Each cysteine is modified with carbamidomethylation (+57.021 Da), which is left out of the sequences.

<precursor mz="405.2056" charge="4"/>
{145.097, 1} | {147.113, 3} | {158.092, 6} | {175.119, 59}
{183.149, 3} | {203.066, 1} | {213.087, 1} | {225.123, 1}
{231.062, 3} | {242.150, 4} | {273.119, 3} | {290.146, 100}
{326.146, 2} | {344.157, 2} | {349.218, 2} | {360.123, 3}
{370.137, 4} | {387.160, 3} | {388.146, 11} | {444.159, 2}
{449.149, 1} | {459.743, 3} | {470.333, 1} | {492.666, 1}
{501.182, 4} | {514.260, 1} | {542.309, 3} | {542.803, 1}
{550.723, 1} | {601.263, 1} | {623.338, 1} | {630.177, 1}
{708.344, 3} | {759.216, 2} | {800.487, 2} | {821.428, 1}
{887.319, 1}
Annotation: 147.113 y1 | 225.123 b2-17 | 242.150 b2 | 459.743 y8^2 | 514.260 y4 | 601.263 b5 | 708.344 y6 | 821.428 y7
Proposed peptides: {"LQPDM[+15.9949]VPLGHHTEK": 0.90}
Modifications: oxidation on M5; Calculated monoisotopic mass: 1616.7981 Da; Bonds covered: 7 of 13; Protein: Polyunsaturated fatty acid lipoxygenase ALOX12 (Alox12, P39655); Protein's organism: Mus musculus

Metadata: The analysed material came from Mus musculus. The sample: genotype: wild type; material: platelet releasate; treatment: thrombin 0.5 U/ml; time: 5 min; sex: male. The sample was digested using trypsin. Setup: Q Exactive HF, HCD.